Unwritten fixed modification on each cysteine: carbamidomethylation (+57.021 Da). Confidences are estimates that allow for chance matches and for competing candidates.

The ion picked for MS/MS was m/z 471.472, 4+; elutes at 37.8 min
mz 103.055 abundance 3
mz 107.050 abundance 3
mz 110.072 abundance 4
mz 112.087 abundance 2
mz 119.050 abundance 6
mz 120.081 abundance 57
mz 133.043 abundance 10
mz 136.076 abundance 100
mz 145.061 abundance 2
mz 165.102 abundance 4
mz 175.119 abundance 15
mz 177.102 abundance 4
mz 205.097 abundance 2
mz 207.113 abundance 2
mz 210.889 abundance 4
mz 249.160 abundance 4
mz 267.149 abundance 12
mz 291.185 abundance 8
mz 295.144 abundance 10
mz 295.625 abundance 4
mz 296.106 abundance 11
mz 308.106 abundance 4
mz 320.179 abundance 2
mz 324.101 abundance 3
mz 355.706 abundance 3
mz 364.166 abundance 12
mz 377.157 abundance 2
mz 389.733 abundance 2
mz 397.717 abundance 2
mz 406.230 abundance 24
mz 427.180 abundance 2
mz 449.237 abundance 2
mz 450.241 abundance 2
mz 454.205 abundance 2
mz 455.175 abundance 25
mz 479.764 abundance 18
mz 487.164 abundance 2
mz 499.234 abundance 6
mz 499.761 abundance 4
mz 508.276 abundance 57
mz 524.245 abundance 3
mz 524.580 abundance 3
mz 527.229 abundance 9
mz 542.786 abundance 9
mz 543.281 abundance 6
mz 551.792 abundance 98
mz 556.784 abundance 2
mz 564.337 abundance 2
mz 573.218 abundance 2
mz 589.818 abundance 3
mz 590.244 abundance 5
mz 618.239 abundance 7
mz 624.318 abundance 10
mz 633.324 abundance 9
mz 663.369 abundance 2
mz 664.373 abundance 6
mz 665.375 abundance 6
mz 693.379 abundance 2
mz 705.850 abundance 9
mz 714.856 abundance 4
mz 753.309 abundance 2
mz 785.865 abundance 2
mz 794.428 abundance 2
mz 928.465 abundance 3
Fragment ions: 175.12 (y1 +R), 291.19 (y4^2+ +HLR), 355.71 (y5^2+ +E), 406.23 (y6^2+ +T), 479.76 (y7^2+ +F), 320.18 (y7^3+), 508.28 (y8^2+ +G), 551.79 (y9^2+ +S), 633.32 (y10^2+ +Y), 714.86 (y11^2+ +Y), 295.14 (b2 +FF), 455.18 (b3 +C), 618.24 (b4 +Y), 564.34 (y4-NH3), 693.38 (y5-NH3), 794.43 (y6-NH3), 397.72 (y6-NH3^2+), 499.76 (y8-NH3^2+), 542.79 (y9-H2O^2+), 543.28 (y9-NH3^2+), 624.32 (y10-H2O^2+), 705.85 (y11-H2O^2+), 785.87 (y12-H2O^2+), 267.15 (a2), 427.18 (a3), 590.24 (a4), 145.06 (int. SG), 177.10 (int. GF-CO), 205.10 (int. GF), 296.11 (int. CY-CO), 308.11 (int. FC), 324.10 (int. CY), 487.16 (int. CYY), 110.07 (imm H), 112.09 (imm R-NH3), 120.08 (imm F), 133.04 (imm C(cam)), 136.08 (imm Y)
Plausible peptides:
1) FFCYYSGFTEHLRR [very high, 99%]
Mods: only the fixed ones
Chemical formula: C88H119N23O22S
Theoretical neutral mass: 1881.8621 Da
Bonds covered: 10 of 13
Species: Homo sapiens
Neutral mass: 1881.859 Da

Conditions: The material is from Homo sapiens. Conditions of this sample: strain: U2OS; material: cells; method: Q Exactive HF; fraction: F6. Enzyme used for proteolysis: trypsin. MS2 fragmentation method: HCD.